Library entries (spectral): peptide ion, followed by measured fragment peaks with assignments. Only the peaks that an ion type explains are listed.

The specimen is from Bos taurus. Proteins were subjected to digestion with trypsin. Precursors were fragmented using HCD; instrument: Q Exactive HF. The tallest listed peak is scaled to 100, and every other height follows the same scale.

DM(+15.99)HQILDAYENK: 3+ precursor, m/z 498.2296
147.113	91	y1
528.185	66	b4
553.261	40	y4
624.293	31	y5
641.272	82	b5
739.324	100	y6
Posterior probability: 0.99

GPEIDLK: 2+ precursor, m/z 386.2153
147.113	54	y1
155.081	45	b2
199.108	8	internal-PE-CO
227.103	19	internal-PE
242.186	13	y2-H2O
256.130	4	a3
260.197	100	y2
284.124	22	b3
340.150	13	internal-EID-H2O
357.706	32	y6^2
358.161	10	internal-EID
375.225	19	y3
455.215	25	internal-PEID
488.309	25	y4
512.236	5	b5
599.341	29	y5-H2O
617.350	67	y5
Posterior probability: 0.98

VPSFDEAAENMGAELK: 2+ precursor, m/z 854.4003
147.113	26	y1
169.133	35	a2
260.197	24	y2
284.160	21	b3
447.185	24	internal-PSFD
804.862	100	y15^2
962.471	61	y9
1033.497	49	y10
1162.552	25	y11
1277.566	37	y12
1424.620	24	y13
1511.677	42	y14
Posterior probability: 0.99

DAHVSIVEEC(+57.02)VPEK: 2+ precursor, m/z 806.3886
147.113	12	y1
209.104	7	internal-AH
209.139	11	internal-HV-CO
237.135	14	internal-HV
276.155	7	y2
306.119	14	b3-H2O
324.130	100	b3
373.207	72	y3
395.201	12	a4
423.197	46	b4
492.222	8	b5-H2O
510.231	14	b5
605.305	19	b6-H2O
623.314	9	b6
713.352	9	y12^2
713.855	11	y12^2 13C
714.356	12	y12^2 13C2
761.350	9	y6
797.381	9	precursor-H2O^2
890.386	10	y7
989.463	24	y8
1102.535	11	y9
1140.492	10	b10
1189.583	48	y10
1239.562	9	b11
1288.636	20	y11
Posterior probability: 0.99